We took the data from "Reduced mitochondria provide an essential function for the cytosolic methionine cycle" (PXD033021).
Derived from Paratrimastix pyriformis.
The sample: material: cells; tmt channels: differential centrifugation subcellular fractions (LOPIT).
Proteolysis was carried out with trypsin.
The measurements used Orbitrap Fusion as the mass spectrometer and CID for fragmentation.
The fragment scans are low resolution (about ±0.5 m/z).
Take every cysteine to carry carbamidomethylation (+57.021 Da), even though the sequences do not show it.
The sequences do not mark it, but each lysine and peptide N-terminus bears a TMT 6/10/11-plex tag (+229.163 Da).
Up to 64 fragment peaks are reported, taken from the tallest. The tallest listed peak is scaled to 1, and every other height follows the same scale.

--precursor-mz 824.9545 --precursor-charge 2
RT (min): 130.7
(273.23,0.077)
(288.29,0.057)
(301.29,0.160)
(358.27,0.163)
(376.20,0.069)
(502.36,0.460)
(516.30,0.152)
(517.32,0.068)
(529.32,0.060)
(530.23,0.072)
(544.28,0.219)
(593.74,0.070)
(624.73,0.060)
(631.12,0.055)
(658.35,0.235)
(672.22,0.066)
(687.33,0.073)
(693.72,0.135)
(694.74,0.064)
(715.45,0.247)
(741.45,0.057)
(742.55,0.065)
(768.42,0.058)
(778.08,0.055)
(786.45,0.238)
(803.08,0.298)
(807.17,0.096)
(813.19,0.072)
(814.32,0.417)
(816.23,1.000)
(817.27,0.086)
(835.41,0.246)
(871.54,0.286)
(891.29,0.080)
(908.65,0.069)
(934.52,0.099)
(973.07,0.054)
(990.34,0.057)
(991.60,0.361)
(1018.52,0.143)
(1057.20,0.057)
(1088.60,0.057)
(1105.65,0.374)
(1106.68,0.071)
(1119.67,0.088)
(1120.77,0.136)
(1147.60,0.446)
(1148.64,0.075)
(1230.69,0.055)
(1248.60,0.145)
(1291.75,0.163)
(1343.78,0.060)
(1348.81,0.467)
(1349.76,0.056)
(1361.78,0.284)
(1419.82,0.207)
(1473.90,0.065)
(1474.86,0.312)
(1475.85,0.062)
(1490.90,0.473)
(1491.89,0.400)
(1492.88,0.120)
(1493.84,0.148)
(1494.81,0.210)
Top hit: AGWNGVGFETLLR (prob. 99%)
Molecular formula: C73[13C]4H118N19[15N]O20
Mass error: +0.5 ppm
Intensity explained: 67%
Bonds covered: 12 of 12
Protein match: Uncharacterized protein (PAPYR_9567, A0ABQ8U828)
Residues: 81-93
Measured neutral mass: 1647.894 Da
Order not shown by the fragments: none
Peak labels: 288.29: y2, 502.36: y4, 835.41: y7, 934.52: y8, 991.60: y9, 1105.65: y10, 1291.75: y11, 1348.81: y12, 301.29: b1, 358.27: b2, 544.28: b3, 658.35: b4, 715.45: b5, 814.32: b6, 871.54: b7, 1018.52: b8, 1147.60: b9, 1248.60: b10, 1361.78: b11, 1474.86: b12, 1088.60: y10-NH3, 1230.69: b10-H2O, 1343.78: b11-H2O, 273.23: a1, 516.30: a3, 687.33: a5, 786.45: a6, 1119.67: a9, 816.23: prec-H2O^2, 1106.68: y10+i, 1148.64: b9+i, 1349.76: y12+i, 1475.85: b12+i